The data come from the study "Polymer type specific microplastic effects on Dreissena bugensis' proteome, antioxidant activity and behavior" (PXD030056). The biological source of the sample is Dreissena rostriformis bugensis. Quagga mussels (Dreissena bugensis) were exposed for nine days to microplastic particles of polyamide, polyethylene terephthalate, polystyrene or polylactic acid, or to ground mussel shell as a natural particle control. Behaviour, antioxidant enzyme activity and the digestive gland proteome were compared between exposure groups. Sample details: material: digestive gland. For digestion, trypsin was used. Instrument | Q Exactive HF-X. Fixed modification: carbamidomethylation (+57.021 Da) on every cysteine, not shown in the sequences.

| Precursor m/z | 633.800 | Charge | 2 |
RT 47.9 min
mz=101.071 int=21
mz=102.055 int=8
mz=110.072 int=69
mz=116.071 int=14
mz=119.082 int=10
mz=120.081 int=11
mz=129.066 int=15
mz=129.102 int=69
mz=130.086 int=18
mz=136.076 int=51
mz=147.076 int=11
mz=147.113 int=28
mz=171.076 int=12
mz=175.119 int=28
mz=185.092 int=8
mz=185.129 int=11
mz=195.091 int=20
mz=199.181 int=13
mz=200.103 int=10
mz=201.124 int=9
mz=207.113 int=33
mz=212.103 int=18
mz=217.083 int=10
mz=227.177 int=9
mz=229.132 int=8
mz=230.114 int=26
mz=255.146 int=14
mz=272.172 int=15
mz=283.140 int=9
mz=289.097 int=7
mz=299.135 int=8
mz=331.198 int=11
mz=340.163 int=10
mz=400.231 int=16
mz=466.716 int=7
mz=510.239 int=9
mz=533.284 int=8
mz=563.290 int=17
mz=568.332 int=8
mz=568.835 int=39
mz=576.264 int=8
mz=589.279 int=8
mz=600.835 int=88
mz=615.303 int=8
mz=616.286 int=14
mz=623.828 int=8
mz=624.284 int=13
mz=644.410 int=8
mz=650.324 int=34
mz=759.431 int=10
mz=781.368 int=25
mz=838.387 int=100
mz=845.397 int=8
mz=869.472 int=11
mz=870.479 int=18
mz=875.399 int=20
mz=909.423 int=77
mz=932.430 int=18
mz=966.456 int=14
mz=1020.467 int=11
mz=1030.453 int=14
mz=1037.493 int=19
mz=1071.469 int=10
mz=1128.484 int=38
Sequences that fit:
* GATQAGMSYGAPR (confidence 99%)
Modified residues: none
Protein match: Uncharacterized protein (DPMN_074711, A0A9D3YFS6)
Position in protein: 151-163
Measured neutral mass: 1265.585 Da
Peak labels: 101.071 = a2 | 129.066 = b2 | 136.076 = Imm-Y | 175.119 = y1 | 212.103 = b3-18 | 230.114 = b3 | 255.146 = y2-17 | 272.172 = y2 | 340.163 = b4-18 | 400.231 = y4 | 510.239 = y10-18^2+ | 563.290 = y5 | 650.324 = y6 | 781.368 = y7 | 838.387 = y8 | 909.423 = y9 | 1020.467 = y10-17 | 1037.493 = y10